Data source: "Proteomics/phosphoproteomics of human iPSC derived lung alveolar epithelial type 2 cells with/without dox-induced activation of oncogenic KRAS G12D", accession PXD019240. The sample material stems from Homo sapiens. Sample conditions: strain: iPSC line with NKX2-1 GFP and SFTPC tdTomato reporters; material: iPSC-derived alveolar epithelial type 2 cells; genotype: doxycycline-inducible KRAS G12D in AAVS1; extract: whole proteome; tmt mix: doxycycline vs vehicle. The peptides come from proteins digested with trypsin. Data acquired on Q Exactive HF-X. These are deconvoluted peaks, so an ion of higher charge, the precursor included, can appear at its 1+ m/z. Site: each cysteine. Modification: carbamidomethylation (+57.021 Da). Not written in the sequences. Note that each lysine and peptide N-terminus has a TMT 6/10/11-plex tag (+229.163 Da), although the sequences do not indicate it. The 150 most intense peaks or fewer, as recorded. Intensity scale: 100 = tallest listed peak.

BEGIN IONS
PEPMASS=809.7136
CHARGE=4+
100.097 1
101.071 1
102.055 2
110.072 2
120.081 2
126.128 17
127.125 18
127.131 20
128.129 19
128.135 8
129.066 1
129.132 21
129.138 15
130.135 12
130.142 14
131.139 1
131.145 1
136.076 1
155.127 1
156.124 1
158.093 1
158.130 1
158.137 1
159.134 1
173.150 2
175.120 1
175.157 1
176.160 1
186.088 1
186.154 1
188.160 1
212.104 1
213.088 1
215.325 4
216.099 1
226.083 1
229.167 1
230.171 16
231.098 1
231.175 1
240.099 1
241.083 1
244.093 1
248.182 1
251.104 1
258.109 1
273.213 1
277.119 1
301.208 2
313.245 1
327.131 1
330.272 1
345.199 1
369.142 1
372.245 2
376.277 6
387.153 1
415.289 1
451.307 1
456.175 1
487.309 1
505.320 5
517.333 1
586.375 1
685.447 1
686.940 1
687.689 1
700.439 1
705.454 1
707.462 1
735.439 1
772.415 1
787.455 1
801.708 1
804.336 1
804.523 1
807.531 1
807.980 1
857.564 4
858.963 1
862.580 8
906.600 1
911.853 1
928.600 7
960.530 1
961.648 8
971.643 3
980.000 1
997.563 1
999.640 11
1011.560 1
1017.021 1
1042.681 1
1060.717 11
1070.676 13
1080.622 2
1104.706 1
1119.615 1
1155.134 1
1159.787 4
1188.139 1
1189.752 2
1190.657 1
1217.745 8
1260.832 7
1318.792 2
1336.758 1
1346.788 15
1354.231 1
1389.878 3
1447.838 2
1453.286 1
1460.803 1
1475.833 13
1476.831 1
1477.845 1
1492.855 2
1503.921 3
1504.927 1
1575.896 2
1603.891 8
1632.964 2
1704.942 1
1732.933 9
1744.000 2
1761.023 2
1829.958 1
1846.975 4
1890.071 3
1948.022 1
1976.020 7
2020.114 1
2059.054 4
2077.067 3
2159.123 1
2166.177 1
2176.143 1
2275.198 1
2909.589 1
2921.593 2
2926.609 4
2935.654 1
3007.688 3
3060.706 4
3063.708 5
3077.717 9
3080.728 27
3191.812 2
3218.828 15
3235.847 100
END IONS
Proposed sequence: AAQKAAAFEEQENETVVVKEK
ID confidence: 99%
Chemical formula: C132[13C]16H243N31[15N]4O44
Calculated monoisotopic mass: 3234.8271 Da
Mass error: -0.6 ppm
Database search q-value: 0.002
Stretches of unproven order: Q3-K4
What each peak is: 376.277 y1, 505.320 y2, 862.580 y3, 961.648 y4, 1060.717 y5, 1159.787 y6, 1260.832 y7, 1389.878 y8, 1503.921 y9, 1632.964 y10, 1761.023 y11, 1890.071 y12, 2166.177 y14, 2935.654 y20, 301.208 b1, 372.245 b2, 857.564 b4, 928.600 b5, 999.640 b6, 1070.676 b7, 1217.745 b8, 1346.788 b9, 1475.833 b10, 1603.891 b11, 1732.933 b12, 1846.975 b13, 1976.020 b14, 2077.067 b15, 2176.143 b16, 2275.198 b17, 487.309 y2-H2O, 807.980 y10-H2O^2, 1744.000 y11-NH3, 1829.958 b13-NH3, 980.000 b14-NH3^2, 2059.054 b15-H2O, 2159.123 b16-NH3, 273.213 a1, 971.643 a6, 1042.681 a7, 1189.752 a8, 1318.792 a9, 1447.838 a10, 1575.896 a11, 1704.942 a12, 1948.022 a14, 3235.847 precursor, 213.088 internal-ET-H2O, 216.099 internal-EN-CO, 226.083 internal-EN-H2O, 231.098 internal-ET, 240.099 internal-EQ-H2O, 244.093 internal-EN, 258.109 internal-EQ, 277.119 internal-FE, 369.142 internal-EEQ-H2O, 387.153 internal-EEQ, 586.375 internal-VKE, 685.447 internal-VVKE, 101.071 imm. Q, 102.055 imm. E, 120.081 imm. F, 230.171 tag ion, 126.128 tag reporter, 127.125 tag reporter, 127.131 tag reporter, 128.129 tag reporter, 128.135 tag reporter, 129.132 tag reporter, 129.138 tag reporter, 130.135 tag reporter, 130.142 tag reporter, 131.139 tag reporter, 131.145 tag reporter, 231.175 tag ion iso1, 1476.831 b10 iso1, 1477.845 b10 iso2, 1504.927 y9 iso1